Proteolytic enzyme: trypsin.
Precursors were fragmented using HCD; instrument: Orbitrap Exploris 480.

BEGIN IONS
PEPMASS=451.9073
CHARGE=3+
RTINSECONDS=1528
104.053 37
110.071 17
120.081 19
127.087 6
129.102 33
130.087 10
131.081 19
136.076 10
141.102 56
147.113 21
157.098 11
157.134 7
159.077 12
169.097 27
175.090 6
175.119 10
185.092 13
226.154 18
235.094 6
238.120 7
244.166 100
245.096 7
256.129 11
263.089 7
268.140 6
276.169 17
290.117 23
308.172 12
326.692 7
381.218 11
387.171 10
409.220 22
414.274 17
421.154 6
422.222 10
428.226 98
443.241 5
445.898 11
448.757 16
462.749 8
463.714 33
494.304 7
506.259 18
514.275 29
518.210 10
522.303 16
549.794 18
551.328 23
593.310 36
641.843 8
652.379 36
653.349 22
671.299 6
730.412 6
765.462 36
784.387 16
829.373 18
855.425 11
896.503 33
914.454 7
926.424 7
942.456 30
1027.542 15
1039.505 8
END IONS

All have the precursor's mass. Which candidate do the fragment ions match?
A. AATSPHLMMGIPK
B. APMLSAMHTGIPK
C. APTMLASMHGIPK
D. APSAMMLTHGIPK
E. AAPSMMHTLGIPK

Result: D, APSAMMLTHGIPK.

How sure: firm
Identified fragments:
104.05	immonium M
110.07	immonium H
129.10	y1-H2O
130.09	y1-NH3
131.08	internal SA-CO
141.10	a2
147.11	y1
157.10	internal PS-CO
159.08	internal SA
169.10	b2
185.09	internal PS
226.15	y2-H2O
235.09	internal MM-CO
238.12	b3-H2O
244.17	y2
256.13	b3
263.09	internal MM
276.17	y5^2+
290.12	internal SAM
308.17	internal HGI
326.69	y6^2+
387.17	internal PSAM
409.22	internal LTHG
414.27	y4
421.15	internal SAMM
428.23	y12^3+
445.90	prec-H2O^3+
448.76	y8^2+
514.28	y9^2+
518.21	internal PSAMM
549.79	y10^2+
551.33	y5
593.31	y11^2+
652.38	y6
765.46	y7
896.50	y8
1027.54	y9